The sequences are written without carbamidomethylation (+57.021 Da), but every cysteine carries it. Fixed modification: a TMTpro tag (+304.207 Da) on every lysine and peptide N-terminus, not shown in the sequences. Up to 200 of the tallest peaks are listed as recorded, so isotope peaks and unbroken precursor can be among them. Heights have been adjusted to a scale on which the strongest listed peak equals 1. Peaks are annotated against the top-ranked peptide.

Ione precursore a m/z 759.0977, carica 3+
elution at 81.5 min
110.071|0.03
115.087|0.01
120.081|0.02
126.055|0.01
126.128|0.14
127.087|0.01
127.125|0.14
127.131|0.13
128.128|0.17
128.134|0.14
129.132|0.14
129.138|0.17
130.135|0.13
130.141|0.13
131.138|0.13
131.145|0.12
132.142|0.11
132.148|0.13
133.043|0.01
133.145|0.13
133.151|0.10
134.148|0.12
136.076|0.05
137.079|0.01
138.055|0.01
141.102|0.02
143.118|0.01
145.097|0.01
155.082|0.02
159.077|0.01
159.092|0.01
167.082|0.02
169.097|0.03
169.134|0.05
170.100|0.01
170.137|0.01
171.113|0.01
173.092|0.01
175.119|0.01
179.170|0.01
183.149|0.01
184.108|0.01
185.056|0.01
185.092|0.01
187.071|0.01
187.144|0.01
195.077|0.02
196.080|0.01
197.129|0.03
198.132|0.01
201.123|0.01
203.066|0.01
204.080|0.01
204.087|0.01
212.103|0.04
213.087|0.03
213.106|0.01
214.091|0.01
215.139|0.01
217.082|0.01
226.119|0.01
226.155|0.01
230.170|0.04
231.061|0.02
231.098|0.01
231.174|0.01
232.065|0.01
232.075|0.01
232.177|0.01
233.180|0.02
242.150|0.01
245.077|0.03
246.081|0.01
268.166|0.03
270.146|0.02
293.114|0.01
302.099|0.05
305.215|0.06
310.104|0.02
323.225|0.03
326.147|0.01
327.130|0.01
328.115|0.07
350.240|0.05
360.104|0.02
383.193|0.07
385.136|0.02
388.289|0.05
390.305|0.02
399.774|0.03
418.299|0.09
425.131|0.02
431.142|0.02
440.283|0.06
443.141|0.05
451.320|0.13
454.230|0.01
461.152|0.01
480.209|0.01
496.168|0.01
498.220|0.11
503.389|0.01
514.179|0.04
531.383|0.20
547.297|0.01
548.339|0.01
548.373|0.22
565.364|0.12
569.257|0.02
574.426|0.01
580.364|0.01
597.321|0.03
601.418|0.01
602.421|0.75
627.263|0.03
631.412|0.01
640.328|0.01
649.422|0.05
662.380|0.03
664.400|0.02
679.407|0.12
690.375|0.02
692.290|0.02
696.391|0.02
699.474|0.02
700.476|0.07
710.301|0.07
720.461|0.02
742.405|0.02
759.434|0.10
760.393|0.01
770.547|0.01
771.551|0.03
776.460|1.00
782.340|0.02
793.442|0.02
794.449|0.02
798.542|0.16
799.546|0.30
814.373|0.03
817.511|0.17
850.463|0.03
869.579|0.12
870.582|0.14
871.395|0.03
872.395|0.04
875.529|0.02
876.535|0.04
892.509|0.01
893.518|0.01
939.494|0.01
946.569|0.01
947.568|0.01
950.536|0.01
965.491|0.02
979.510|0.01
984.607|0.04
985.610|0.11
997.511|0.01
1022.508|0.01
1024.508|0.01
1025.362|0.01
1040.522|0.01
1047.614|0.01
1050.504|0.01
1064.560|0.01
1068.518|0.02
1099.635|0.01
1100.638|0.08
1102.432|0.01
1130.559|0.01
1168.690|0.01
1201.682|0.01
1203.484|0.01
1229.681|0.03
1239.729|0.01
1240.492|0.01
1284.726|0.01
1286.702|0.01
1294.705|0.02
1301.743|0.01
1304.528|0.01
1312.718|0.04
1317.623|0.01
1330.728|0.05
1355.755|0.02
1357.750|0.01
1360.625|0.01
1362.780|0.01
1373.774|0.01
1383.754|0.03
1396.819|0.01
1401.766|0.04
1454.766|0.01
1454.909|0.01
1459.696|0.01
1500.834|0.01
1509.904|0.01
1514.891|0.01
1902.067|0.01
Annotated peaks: 451.320 y1 | 565.364 y2 | 679.407 y3 | 776.460 y4 | 875.529 y5 | 946.569 y6 | 1047.614 y7 | 418.299 b1 | 531.383 b2 | 602.421 b3 | 699.474 b4 | 798.542 b5 | 869.579 b6 | 984.607 b7 | 1099.635 b8 | 548.339 y2-NH3 | 662.380 y3-NH3 | 390.305 a1 | 503.389 a2 | 574.426 a3 | 770.547 a5 | 141.102 int AP-CO | 143.118 int VA-CO | 145.097 int TA-CO | 155.082 int TA-H2O | 159.077 int AD-CO | 169.097 int AP | 169.134 int PV-CO | 171.113 int VA | 173.092 int TA | 184.108 int PN-CO | 187.071 int AD | 197.129 int PV | 203.066 int DD-CO | 212.103 int PN | 213.087 int ET-H2O | 217.082 int DE-CO | 231.061 int DD | 231.098 int ET | 245.077 int DE | 268.166 int APV | 302.099 int ADD | 326.147 int PNN | 360.104 int DDE | 383.193 int PVAD | 431.142 int ADDE | 461.152 int DDET | 498.220 int PVADD | 627.263 int PVADDE | 305.215 intact tag | 126.128 reporter ion | 127.125 reporter ion | 127.131 reporter ion | 128.128 reporter ion | 128.134 reporter ion | 129.132 reporter ion | 129.138 reporter ion | 130.135 reporter ion | 130.141 reporter ion | 131.138 reporter ion | 131.145 reporter ion | 132.142 reporter ion | 132.148 reporter ion | 133.145 reporter ion | 133.151 reporter ion | 134.148 reporter ion | 170.100 int AP 13C | 170.137 int PV-CO 13C | 198.132 int PV 13C | 213.106 int PN 13C | 214.091 int ET-H2O 13C | 232.065 int DD 13C | 246.081 int DE 13C
Proposed peptides:
1) LIAPVADDETAVPNNK (prob. 99%)
Formula: C88[13C]14H169N21[15N]4O32
Calculated monoisotopic mass: 2274.2717 Da
Precursor mass error: -0.2 ppm
Share of listed intensity explained: 65%
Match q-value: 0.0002
Protein: L-lactate dehydrogenase B chain (Ldhb, P42123)
Position in protein: 8-23
Species: Rattus norvegicus

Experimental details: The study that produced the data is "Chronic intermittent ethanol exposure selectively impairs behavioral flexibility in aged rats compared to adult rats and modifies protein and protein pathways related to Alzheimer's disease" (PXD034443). Derived from Rattus norvegicus. Conditions of this sample: material: hippocampus; time: young adult (8 weeks old at start); tmt mix: ethanol gavage and water gavage rats; fraction: 2. The protease here was trypsin. Run on Q Exactive HF.